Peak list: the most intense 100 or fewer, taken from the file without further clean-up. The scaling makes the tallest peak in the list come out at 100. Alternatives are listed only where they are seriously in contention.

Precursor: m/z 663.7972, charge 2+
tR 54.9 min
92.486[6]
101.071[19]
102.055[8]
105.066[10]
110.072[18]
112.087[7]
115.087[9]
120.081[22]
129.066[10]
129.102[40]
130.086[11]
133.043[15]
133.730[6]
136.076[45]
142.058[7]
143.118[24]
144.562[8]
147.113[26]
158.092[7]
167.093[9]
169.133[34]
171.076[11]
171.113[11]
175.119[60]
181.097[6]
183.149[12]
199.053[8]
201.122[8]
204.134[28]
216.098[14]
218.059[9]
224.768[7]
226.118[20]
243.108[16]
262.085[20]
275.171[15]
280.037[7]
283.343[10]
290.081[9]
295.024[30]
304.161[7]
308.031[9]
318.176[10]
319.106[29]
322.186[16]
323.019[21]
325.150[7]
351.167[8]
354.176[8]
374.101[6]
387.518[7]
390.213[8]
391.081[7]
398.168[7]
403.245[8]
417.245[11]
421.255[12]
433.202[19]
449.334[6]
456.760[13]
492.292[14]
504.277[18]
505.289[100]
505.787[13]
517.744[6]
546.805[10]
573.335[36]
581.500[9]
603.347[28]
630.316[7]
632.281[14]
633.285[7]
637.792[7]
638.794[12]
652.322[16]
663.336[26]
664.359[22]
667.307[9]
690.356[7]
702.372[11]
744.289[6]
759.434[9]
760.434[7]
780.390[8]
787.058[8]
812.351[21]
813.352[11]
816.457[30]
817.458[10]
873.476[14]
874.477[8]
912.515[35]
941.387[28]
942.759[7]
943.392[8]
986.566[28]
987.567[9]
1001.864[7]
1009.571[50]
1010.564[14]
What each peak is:
| m/z | ion |
|---|---|
| 101.071 | Imm-Q |
| 102.055 | Imm-E |
| 112.087 | Imm-R-NH3 |
| 120.081 | Imm-F |
| 133.043 | Imm-C(cam) |
| 143.118 | a2 |
| 158.092 | y1-NH3 |
| 171.113 | b2 |
| 175.119 | y1 |
| 322.186 | y2 |
| 398.168 | y6-NH3^2 |
| 403.245 | y3-H2O |
| 421.255 | y3 |
| 492.292 | y4 |
| 652.322 | y5 |
| 812.351 | y6 |
| 813.352 | y6+i |
| 941.387 | y7 |
Sequences that fit:
1. GLSQEC(+57.02)C(+57.02)AVFR	0.99
Matched intensity: 20%
Bonds covered: 8 of 10
Protein match: non-specific serine/threonine protein kinase (araf, A0A8C4IA85)
Protein positions: 58-68
Taxon: Dicentrarchus labrax
Order not shown by the fragments: G1-L2, S3-Q4

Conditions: The biological source of the sample is Dicentrarchus labrax. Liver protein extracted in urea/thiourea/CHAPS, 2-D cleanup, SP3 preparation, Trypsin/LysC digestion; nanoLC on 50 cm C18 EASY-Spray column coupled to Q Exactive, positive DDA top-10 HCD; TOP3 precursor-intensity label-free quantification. Proteins were digested with trypsin. Spectra were acquired on Q Exactive.